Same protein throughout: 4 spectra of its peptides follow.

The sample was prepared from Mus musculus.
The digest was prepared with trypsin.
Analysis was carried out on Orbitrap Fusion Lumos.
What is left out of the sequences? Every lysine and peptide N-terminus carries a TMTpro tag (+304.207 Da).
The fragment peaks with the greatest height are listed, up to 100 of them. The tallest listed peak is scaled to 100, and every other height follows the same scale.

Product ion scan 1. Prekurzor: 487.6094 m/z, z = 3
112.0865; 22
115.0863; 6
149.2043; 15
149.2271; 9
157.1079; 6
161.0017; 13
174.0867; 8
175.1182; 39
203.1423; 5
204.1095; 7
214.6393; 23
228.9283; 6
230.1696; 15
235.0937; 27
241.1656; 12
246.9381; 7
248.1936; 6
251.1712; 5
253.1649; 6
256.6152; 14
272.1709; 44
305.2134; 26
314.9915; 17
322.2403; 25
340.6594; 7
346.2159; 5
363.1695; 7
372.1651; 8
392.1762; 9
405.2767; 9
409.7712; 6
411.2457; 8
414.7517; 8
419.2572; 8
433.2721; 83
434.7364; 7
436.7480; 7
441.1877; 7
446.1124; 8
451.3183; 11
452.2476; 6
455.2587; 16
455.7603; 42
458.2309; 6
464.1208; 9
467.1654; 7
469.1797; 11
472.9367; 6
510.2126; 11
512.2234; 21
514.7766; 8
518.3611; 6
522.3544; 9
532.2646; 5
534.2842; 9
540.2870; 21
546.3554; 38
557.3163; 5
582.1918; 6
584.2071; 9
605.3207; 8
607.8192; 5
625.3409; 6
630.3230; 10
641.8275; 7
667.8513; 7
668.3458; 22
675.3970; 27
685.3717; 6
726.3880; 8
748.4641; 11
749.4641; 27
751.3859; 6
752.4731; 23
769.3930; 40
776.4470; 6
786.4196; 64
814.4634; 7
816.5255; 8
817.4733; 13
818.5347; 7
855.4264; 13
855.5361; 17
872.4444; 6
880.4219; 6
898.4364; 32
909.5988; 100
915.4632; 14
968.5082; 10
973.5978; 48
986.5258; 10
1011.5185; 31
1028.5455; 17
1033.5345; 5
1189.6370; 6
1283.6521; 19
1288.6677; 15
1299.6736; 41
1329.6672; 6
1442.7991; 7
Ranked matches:
  QIETQERPR - high, 99%
Ion assignments:
ion	m/z
Imm-R-17	112.09
y1-18	157.11
y1	175.12
y3(2+)	214.64
y2	272.17
whole tag	305.21
a1	405.28
y3-17	411.25
b1	433.27
y7(2+)	458.23
y8(2+)	514.78
a2	518.36
y4-17	540.29
b2	546.36
y4	557.32
y5-17	668.35
b3	675.40
y5	685.37
y6-17	769.39
b4	776.45
y6	786.42
y7-17	898.44
y7	915.46
y8-17	1011.52
y8	1028.55
b7	1189.64

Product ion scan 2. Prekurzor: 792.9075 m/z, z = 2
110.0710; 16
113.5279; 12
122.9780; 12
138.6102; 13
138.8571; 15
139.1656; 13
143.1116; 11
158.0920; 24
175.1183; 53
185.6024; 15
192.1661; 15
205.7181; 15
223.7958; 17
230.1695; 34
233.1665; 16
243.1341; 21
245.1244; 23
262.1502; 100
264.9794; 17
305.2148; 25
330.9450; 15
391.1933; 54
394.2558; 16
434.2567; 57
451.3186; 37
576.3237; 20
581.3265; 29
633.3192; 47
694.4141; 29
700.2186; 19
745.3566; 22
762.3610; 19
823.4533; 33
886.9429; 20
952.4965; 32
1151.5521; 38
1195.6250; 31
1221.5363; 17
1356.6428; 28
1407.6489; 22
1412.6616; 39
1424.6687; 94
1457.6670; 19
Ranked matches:
  EFLEELEESR - high, 99%
Ion assignments:
ion	m/z
y1-17	158.09
y1	175.12
int. LE	243.13
y2-17	245.12
y2	262.15
whole tag	305.21
y3	391.19
b1	434.26
b2	581.33
y5	633.32
b3	694.41
y6	762.36
b4	823.45
b5	952.50
y9	1151.55

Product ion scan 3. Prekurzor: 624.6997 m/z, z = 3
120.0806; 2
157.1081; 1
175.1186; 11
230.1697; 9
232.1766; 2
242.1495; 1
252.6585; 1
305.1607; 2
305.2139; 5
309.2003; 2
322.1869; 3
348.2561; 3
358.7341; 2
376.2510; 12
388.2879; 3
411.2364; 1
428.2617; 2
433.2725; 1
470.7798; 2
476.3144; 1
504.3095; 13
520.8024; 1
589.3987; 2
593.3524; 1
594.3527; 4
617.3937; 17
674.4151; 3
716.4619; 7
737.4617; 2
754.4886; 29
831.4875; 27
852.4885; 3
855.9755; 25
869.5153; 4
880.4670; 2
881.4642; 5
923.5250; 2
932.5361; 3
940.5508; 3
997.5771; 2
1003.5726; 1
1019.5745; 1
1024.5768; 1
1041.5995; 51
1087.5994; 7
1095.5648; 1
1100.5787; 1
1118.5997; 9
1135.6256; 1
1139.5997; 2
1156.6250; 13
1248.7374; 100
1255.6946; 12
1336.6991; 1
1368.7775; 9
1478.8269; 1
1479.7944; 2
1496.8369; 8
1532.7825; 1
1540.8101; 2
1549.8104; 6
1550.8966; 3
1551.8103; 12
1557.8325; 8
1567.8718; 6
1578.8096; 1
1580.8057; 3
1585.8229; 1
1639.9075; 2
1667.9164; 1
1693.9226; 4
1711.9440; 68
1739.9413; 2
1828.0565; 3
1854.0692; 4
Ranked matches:
  AQLVDTADKFR - high, 99%
Ion assignments:
ion	m/z
Imm-F	120.08
y1-18	157.11
y1	175.12
int. QL	242.15
y2-17	305.16
whole tag	305.21
y2	322.19
a1	348.26
b1	376.25
y5(2+)	470.78
a2	476.31
b2	504.31
a3	589.40
b3	617.39
b4	716.46
y3-17	737.46
y3	754.49
b5	831.49
y4-17	852.49
y4	869.52
y5-17	923.53
b6	932.54
y5	940.55
b7	1003.57
y6-17	1024.58
y6	1041.60
b8	1118.60
y7-17	1139.60
y7	1156.63
y8	1255.69
y9	1368.78
y10-18	1478.83
y10	1496.84
b9	1550.90

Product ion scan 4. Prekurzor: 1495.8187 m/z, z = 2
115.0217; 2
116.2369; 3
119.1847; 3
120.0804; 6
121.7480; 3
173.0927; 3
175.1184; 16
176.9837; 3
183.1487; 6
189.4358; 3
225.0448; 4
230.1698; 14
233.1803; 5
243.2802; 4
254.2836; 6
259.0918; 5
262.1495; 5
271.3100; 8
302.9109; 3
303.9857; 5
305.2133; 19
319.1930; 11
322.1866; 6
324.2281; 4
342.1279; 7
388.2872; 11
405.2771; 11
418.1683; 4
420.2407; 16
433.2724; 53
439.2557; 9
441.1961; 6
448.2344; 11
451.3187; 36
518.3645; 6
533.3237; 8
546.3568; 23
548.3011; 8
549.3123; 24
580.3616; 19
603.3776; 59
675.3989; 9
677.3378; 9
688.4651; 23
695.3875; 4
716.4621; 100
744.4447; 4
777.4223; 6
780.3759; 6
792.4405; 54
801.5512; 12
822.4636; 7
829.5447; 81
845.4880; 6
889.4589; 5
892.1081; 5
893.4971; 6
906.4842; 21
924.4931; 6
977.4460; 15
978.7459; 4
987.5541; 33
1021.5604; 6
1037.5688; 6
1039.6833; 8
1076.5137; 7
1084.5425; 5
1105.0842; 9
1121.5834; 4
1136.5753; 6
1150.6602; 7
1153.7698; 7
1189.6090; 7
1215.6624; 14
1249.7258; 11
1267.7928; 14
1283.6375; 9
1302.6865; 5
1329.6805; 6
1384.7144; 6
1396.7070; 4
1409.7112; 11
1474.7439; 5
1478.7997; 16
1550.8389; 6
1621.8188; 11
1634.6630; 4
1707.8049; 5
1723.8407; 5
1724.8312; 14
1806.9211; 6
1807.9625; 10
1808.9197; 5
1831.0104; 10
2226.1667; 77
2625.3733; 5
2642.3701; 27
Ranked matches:
  QLGIIPLLDPEDVFTENPDEK - high, 99%
Ion assignments:
ion	m/z
Imm-F	120.08
whole tag	305.21
int. IIP	324.23
int. DPE	342.13
a1	405.28
b1	433.27
int. PLLD	439.26
int. PEDV	441.20
y1	451.32
a2	518.36
b2	546.36
y2	580.36
b3	603.38
a4	688.47
y3	695.39
b4	716.46
y4	792.44
a5	801.55
b5	829.54
y5-17	889.46
y5	906.48
b7	1039.68
y7	1136.58
b9	1267.79
y8	1283.64
y12	1723.84

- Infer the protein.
  Spectrin beta chain, erythrocytic (Sptb, P15508).